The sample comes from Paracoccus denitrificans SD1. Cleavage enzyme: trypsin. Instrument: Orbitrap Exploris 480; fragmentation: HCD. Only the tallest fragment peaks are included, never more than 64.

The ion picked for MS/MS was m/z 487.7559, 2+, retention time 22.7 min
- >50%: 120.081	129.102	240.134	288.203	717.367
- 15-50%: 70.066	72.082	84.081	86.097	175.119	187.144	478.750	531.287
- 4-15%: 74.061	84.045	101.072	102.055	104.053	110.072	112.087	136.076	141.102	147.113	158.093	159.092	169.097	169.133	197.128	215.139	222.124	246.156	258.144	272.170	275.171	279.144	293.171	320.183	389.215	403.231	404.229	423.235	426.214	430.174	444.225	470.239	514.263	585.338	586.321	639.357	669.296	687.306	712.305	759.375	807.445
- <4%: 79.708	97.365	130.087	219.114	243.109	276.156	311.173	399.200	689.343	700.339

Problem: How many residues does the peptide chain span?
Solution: 7 residues in total.

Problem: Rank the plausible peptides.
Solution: EKWQDIR
Confidence: 99%

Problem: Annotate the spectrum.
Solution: [(175.119, "y(1) +R"), (288.203, "y(2) +I"), (403.231, "y(3) +D"), (531.287, "y(4) +Q"), (717.367, "y(5) +W"), (423.235, "y(6)^2+ +K"), (258.144, "b(2) +EK"), (444.225, "b(3) +W"), (687.306, "b(5) +QD"), (158.093, "y(1)-17"), (514.263, "y(4)-17"), (700.339, "y(5)-17"), (240.134, "b(2)-18"), (426.214, "b(3)-18"), (669.296, "b(5)-18"), (102.055, "a(1)"), (478.750, "prec-18^2+"), (430.174, "int(WQD)"), (84.045, "Imm-E-18"), (84.081, "Imm-K-17"), (86.097, "Imm-L/I"), (101.072, "Imm-Q"), (112.087, "Imm-R-17"), (159.092, "Imm-W")]

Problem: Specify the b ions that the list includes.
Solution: b2, b3 and b5.

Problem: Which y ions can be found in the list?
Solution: y1, y2, y3, y4, y5 and y6.

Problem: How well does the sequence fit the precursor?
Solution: The m/z calculates to 487.7563, so the error is -0.9 ppm.

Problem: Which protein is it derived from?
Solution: Extracellular solute-binding protein, family 5 (Pden_1807, A1B310), residues 378 to 384.